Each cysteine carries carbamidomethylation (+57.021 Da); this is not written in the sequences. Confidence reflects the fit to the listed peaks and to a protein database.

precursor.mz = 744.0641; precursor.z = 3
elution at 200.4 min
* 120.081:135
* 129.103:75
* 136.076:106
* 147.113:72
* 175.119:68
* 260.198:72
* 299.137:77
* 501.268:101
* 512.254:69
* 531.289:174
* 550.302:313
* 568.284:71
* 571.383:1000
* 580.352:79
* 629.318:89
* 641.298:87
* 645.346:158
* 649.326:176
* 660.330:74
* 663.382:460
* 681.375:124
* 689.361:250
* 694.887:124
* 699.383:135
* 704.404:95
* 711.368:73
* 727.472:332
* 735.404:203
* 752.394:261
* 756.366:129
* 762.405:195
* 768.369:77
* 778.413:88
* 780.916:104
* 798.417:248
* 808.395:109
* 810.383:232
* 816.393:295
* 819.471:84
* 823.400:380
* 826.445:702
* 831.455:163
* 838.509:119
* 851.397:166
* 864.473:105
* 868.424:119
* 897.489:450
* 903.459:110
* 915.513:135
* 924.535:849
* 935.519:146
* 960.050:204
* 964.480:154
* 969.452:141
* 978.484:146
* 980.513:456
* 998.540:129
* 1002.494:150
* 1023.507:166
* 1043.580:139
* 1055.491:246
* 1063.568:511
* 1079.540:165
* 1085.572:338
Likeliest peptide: VLHAELYATFDDQGVPLTLK
Confidence: almost certain
Mods: none
Precursor mass error: +1.0 ppm
Bonds covered: 10 of 19
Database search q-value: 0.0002
Observed mass: 2229.170 Da
Stretches of unproven order: V1-E5, D11-Q13, G14-V15, P16-T18
Labelled peaks: {"120.081": "immonium F", "129.103": "y1-H2O", "136.076": "immonium Y", "147.113": "y1", "260.198": "y2", "550.302": "b5", "571.383": "y5", "663.382": "b6", "727.472": "y7", "826.445": "b7", "838.509": "y8-NH3", "897.489": "b8", "980.513": "b9-H2O", "998.540": "b9", "1085.572": "y10"}

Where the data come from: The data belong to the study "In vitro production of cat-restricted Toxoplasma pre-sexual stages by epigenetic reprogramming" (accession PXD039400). The study's record names Homo sapiens and Toxoplasma gondii RH. Experimental condition: strain: RH AP2XII-1 mAID / AP2XI-2 mAID; material: infected human foreskin fibroblast cells; genotype: AP2XII-1 and AP2XI-2 conditional double knockdown (auxin-inducible degron); treatment: indole-3-acetic acid (AP2 depletion); time: 48 h; medium: DMEM with 10% fetal bovine serum. Cleavage enzyme: trypsin. These spectra were measured on Q Exactive HF.